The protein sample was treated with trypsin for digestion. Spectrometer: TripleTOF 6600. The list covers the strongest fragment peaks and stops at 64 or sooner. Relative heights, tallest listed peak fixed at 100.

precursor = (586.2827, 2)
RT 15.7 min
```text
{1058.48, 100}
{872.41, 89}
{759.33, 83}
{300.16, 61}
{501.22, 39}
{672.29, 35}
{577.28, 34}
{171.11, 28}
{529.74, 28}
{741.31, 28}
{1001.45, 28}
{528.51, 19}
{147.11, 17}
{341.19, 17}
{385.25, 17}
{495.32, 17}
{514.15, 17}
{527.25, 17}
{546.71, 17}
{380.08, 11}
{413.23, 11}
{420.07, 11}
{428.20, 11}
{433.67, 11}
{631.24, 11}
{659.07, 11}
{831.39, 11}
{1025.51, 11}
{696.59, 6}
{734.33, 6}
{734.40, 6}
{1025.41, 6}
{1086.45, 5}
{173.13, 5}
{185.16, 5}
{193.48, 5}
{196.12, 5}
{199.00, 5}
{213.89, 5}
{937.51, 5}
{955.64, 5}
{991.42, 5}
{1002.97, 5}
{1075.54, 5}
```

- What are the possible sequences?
  IGELSSEDGHK
Posterior probability: 99%

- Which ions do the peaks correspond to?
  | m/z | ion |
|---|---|
| 147.11 | y1 |
| 341.19 | y3 |
| 672.29 | y6 |
| 759.33 | y7 |
| 872.41 | y8 |
| 1001.45 | y9 |
| 501.22 | y9^2+ |
| 1058.48 | y10 |
| 529.74 | y10^2+ |
| 171.11 | b2 |
| 300.16 | b3 |
| 413.23 | b4 |
| 741.31 | y7-H2O |
| 428.20 | y8-NH3^2+ |
| 577.28 | prec-H2O^2+ |